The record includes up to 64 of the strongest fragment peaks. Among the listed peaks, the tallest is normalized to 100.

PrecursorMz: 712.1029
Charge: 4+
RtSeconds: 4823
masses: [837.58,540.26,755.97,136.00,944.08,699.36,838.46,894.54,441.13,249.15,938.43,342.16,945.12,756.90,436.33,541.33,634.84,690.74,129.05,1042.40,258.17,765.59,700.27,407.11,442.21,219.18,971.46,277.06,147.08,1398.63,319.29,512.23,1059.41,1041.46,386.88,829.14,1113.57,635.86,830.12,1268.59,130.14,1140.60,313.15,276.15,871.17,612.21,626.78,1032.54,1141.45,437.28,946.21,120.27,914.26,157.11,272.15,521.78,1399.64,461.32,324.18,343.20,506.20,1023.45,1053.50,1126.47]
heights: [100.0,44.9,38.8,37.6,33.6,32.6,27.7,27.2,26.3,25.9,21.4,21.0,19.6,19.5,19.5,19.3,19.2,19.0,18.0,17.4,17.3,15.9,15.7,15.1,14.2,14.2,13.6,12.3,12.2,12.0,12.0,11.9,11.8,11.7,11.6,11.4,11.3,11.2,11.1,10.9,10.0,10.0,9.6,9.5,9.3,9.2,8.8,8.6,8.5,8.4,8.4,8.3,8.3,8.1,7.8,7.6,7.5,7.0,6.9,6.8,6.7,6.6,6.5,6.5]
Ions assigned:
| m/z | ion |
|---|---|
| 147.08 | y(1) |
| 276.15 | y(2) |
| 407.11 | y(3) |
| 506.20 | y(4) |
| 938.43 | y(7) |
| 1053.50 | y(8) |
| 1140.60 | y(9) |
| 1268.59 | y(10) |
| 634.84 | y(10) 2+ |
| 699.36 | y(11) 2+ |
| 755.97 | y(12) 2+ |
| 837.58 | y(13) 2+ |
| 944.08 | y(15) 2+ |
| 342.16 | b(3) |
| 441.13 | b(4) |
| 540.26 | b(5) |
| 319.29 | b(6) 2+ |
| 436.33 | b(8) 2+ |
| 1059.41 | b(10) |
| 129.05 | y(1)-H2O |
| 258.17 | y(2)-H2O |
| 1023.45 | y(17)-NH3 2+ |
| 324.18 | b(3)-H2O |
| 1041.46 | b(10)-H2O |
| 512.23 | a(5) |
| 136.00 | Y immonium |
| 541.33 | b(5) M+1 |
| 1141.45 | y(9) M+1 |
Potential peptides: {"GFHVVPFSSTIYIEQSDFREVMEK": 0.99}
Elemental formula: C130H193N31O39S
Calculated mass: 2844.3793 Da
Precursor error: +1.1 ppm
Share of listed intensity explained: 57%
Cleavages seen: 18 of 23
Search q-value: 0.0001

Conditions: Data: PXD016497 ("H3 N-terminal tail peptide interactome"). Sample species: Xenopus laevis. Sample conditions: material: egg extract; extract: biotinylated H3.3 N-terminal tail peptide pull-down, streptavidin beads. Proteolysis: trypsin. Run on Orbitrap Fusion, fragmented with HCD. The fragment scans are low resolution (about ±0.5 m/z).